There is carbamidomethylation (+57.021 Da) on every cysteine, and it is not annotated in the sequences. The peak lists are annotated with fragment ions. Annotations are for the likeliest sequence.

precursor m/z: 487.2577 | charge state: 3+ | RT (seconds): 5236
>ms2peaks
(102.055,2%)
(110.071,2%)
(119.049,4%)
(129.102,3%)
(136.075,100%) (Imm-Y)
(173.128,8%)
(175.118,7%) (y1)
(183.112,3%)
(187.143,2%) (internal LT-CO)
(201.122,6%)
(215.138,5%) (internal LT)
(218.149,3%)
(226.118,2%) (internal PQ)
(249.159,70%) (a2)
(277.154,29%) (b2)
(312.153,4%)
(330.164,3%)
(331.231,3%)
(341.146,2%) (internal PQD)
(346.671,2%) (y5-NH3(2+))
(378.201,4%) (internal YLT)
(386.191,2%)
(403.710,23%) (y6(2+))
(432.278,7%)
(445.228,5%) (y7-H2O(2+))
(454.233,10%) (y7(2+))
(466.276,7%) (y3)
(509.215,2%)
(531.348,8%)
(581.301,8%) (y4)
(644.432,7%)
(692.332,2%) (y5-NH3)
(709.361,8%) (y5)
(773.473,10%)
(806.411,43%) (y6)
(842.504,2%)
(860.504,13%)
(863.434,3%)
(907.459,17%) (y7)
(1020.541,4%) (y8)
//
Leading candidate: YLYLTPQDYKR (prob. 0.99)
PTMs: none; Molecular formula: C69H102N16O19; Error: +0.4 ppm; Share of listed intensity explained: 79%; Bond coverage: 8 of 10; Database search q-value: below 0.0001; Neutral mass: 1458.751 Da; Stretches of unproven order: Y1-L2, Y9-K10
Likely interfering peptide: LSEIVTLAK [z=2] - b2 201.12, y2 218.15, b3 330.16, y3 331.23, y4 432.28, y5 531.35, y6 644.43, y7 773.47, y8 860.50

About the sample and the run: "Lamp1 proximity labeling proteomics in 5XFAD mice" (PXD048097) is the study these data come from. Species: Mus musculus. The proteins had been digested by trypsin. The instrument in this experiment was Q Exactive; ions were fragmented by HCD.